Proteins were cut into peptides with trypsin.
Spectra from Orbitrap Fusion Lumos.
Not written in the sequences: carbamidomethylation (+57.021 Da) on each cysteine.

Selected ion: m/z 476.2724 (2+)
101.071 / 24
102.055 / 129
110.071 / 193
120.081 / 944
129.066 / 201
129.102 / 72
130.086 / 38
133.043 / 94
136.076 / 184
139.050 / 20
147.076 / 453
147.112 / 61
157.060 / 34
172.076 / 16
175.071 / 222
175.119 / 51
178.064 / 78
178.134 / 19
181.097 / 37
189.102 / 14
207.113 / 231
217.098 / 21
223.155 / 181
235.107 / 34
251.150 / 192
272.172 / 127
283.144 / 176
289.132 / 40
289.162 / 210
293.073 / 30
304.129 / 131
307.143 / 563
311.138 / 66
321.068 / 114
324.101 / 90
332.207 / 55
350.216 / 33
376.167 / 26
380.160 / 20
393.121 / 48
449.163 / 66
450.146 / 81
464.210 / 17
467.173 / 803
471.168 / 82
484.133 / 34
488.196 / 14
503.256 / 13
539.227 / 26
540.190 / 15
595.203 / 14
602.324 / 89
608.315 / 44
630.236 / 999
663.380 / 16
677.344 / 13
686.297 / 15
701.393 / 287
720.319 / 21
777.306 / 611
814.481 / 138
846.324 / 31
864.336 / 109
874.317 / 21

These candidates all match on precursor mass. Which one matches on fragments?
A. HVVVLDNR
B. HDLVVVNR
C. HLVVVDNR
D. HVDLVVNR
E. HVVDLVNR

Selected: C, HLVVVDNR.

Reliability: confident, 99%
Explained peaks: 701.393: y6, 289.162: y2, 110.071: imm. H, 251.150: b2, 223.155: a2, 814.481: y7, 602.324: y5, 332.207: b3-18, 175.119: y1, 350.216: b3, 663.380: b6, 503.256: y4